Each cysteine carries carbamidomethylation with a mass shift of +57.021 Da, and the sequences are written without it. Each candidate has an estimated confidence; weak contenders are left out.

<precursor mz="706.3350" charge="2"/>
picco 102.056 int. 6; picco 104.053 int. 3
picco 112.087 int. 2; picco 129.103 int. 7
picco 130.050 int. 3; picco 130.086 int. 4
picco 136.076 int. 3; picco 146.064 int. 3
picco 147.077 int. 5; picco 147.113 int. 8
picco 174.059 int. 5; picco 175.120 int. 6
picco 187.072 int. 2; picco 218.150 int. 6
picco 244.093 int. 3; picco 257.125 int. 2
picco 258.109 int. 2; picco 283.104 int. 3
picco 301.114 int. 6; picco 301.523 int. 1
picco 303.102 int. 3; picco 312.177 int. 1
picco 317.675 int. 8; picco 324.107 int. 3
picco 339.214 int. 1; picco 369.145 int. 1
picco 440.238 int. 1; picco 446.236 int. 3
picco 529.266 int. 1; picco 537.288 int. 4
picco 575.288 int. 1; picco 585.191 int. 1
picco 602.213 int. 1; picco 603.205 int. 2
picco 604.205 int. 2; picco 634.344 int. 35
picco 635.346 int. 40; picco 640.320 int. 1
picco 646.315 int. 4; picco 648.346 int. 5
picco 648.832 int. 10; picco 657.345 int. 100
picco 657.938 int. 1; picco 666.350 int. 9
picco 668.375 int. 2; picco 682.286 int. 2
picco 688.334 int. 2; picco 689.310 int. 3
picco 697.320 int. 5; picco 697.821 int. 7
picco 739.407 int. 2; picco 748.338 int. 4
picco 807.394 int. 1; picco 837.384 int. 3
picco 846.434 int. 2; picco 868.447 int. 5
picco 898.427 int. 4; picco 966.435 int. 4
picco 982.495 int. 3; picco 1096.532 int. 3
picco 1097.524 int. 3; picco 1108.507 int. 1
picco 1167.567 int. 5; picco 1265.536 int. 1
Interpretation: RS[Phospho]LETVAENNAK
Probability correct: 95%
Calculated mass: 1410.6504 Da
Share of listed intensity explained: 50%
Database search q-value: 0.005
Taxon: Gallus gallus
Precursor neutral mass: 1410.655 Da
Order taken from the database: R1-S2, L3-E4, T5-V6
Peak identities: 102.056 = immonium E; 112.087 = immonium R-NH3; 129.103 = y1-H2O; 130.086 = y1-NH3; 147.113 = y1; 218.150 = y2; 244.093 = internal EN; 324.107 = b2; 339.214 = b3-H3PO4; 446.236 = y4; 646.315 = y6; 657.345 = p-H3PO4^2; 668.375 = b6-H3PO4; 697.320 = p-H2O^2; 697.821 = p-NH3^2; 739.407 = b7-H3PO4; 748.338 = b6-H2O; 837.384 = b7; 846.434 = y8; 868.447 = b8-H3PO4; 966.435 = b8; 982.495 = b9-H3PO4; 1096.532 = b10-H3PO4; 1167.567 = b11-H3PO4

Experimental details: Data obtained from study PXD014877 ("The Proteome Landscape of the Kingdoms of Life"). Sample conditions: organism: Gallus gallus; fraction: high-pH fraction 7. Proteins were digested with trypsin. The instrument in this experiment was Q Exactive; ions were fragmented by HCD.